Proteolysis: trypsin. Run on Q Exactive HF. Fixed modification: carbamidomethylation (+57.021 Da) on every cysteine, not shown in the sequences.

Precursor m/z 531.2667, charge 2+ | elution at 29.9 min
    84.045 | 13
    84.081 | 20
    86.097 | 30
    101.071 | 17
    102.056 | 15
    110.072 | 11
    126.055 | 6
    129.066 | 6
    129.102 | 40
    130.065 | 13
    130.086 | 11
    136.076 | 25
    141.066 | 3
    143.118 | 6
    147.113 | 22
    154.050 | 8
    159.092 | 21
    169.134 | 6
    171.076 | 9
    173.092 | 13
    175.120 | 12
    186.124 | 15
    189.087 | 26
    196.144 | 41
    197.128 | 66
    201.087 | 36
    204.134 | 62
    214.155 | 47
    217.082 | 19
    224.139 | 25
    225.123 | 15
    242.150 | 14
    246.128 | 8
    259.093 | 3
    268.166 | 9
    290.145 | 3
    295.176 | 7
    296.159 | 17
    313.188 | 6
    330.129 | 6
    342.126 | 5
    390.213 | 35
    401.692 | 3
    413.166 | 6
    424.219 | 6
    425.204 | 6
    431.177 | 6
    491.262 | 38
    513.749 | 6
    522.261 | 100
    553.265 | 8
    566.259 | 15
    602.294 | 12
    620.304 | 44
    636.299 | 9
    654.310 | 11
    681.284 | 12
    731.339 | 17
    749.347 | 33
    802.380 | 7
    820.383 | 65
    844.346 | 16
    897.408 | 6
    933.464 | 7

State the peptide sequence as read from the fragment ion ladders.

The neutral mass is 1060.519 Da for the 2+ precursor at m/z 531.2667.

From the C-terminus, the y series, with water plus one proton (19.018) as its origin:
y1 147.113: +128.095 = K
y2 204.134: +57.021 = G
y3 390.213: +186.079 = W
y4 491.262: +101.049 = T
y5 620.304: +129.042 = E
y6 749.347: +129.043 = E
y7 820.383: +71.036 = A
y8 933.464: +113.081 = L/I
Whole peptide (MH+) minus the last y ion: 128.06 = Q

b series, read from the N-terminus, beginning at a proton (1.007):
b2 242.150: +241.143 = a gap consistent with L/I + Q
b3 313.188: +71.038 = A

The sequence assigned to this spectrum is QLAEETWGK, and its computed mass is 1060.519 Da. The masses do not tell L from I, so that choice is not read from the ladders.

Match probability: 99%
What each peak is:
m/z 522.26: precursor-H2O²⁺
m/z 820.38: y7
m/z 204.13: y2
m/z 214.16: a2
m/z 620.30: y5
m/z 129.10: y1-H2O
m/z 491.26: y4
m/z 201.09: internal AE
m/z 390.21: y3
m/z 749.35: y6
m/z 86.10: immonium L/I
m/z 224.14: b2-H2O
m/z 147.11: y1
m/z 159.09: immonium W
m/z 84.08: immonium K-NH3
m/z 731.34: y6-H2O
m/z 101.07: a1
m/z 296.16: b3-NH3
m/z 102.06: immonium E
m/z 186.12: y2-H2O
m/z 225.12: b2-NH3
m/z 242.15: b2
m/z 173.09: internal AE-CO
m/z 84.05: immonium E-H2O
m/z 602.29: y5-H2O
m/z 130.09: y1-NH3
m/z 654.31: b6-H2O
m/z 553.27: b5-H2O
m/z 295.18: b3-H2O
m/z 933.46: y8
m/z 802.38: y7-H2O
m/z 424.22: b4-H2O
m/z 330.13: internal AEE
m/z 425.20: b4-NH3
m/z 897.41: b8-H2O
m/z 313.19: b3
m/z 431.18: internal AEET
m/z 259.09: internal EE
m/z 401.69: y7-H2O²⁺